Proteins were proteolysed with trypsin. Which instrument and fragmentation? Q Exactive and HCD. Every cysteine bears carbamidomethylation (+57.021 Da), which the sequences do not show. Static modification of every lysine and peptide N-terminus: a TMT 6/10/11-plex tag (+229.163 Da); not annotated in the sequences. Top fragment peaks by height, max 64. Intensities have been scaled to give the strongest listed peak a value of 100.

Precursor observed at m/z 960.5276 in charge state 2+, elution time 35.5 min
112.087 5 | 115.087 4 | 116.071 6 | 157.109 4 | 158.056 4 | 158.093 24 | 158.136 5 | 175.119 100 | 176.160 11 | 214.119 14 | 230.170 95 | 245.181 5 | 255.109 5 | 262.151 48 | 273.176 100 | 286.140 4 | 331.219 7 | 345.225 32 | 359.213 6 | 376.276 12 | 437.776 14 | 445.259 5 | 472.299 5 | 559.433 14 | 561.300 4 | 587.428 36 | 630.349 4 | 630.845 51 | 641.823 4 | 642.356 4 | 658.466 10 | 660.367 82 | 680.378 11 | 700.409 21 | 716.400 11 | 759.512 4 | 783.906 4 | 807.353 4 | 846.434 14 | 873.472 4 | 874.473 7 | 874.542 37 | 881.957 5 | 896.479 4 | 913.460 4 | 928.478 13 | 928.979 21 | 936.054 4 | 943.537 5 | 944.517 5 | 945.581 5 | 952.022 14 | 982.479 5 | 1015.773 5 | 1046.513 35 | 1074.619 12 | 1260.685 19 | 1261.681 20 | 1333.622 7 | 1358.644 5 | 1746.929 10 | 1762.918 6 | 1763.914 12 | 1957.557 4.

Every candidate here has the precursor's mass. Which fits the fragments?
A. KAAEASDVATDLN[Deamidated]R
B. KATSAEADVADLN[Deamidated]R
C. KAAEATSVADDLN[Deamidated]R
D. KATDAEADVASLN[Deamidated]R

The peptide is KATDAEADVASLN[Deamidated]R (D). Matching b and y ions: 5 for A, 6 for B, 5 for C and 16 for D.

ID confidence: 95%
Assignments:
112.087: imm R-NH3
157.109: y1-H2O
158.093: y1-NH3
175.119: y1
230.170: intact tag
286.140: internal-ADV
559.433: a1
561.300: y5
587.428: b1
630.845: b8^2+
642.356: y6-H2O
658.466: b2
660.367: y6
680.378: b9^2+
759.512: b3
846.434: y8
873.472: b13^2+
874.542: b4
945.581: b5
952.022: precursor-NH3^2+
1046.513: y10
1074.619: b6
1260.685: b8
1261.681: b8 13C
1333.622: y13